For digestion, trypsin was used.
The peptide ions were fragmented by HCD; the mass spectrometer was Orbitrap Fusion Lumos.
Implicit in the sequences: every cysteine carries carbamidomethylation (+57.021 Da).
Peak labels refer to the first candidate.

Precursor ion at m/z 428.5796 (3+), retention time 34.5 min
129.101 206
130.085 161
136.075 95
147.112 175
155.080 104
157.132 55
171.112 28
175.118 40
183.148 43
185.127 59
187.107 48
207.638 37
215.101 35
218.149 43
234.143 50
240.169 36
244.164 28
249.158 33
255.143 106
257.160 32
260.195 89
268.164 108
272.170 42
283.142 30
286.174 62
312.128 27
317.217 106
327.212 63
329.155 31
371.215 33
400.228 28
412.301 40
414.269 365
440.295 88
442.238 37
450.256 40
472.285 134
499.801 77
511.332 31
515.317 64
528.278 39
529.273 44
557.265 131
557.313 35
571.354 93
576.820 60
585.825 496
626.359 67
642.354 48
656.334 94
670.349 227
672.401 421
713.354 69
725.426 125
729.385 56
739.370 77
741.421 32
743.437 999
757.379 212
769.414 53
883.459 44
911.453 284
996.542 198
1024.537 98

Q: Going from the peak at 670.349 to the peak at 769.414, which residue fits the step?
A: Here the gap is 99.065, a match for valine (V) with its residue mass of 99.068.

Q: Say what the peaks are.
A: 147.112 -> y1 | 260.195 -> y2 | 317.217 -> y3 | 414.269 -> y4 | 207.638 -> y4^2+ | 515.317 -> y5 | 499.801 -> y9^2+ | 557.313 -> y10^2+ | 585.825 -> y11^2+ | 171.112 -> b2 | 442.238 -> b4 | 670.349 -> b6 | 769.414 -> b7 | 1024.537 -> b10 | 129.101 -> y1-18 | 130.085 -> y1-17 | 249.158 -> y5-18^2+ | 576.820 -> y11-18^2+ | 642.354 -> a6 | 741.421 -> a7 | 996.542 -> a10 | 155.080 -> int. PG | 268.164 -> int. PGL | 329.155 -> int. GDR

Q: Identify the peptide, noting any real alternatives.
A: LGDRVEVTPGLK (prob. 0.99)

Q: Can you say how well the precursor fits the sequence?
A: Theoretical m/z = 428.5821, thus error = -5.9 ppm.

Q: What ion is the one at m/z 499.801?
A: m/z 499.801 represents y9^2+, namely the last 9 residues (RVEVTPGLK), charge 2+.

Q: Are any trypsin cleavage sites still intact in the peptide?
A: Cleavage did not occur after R4; the total is 1.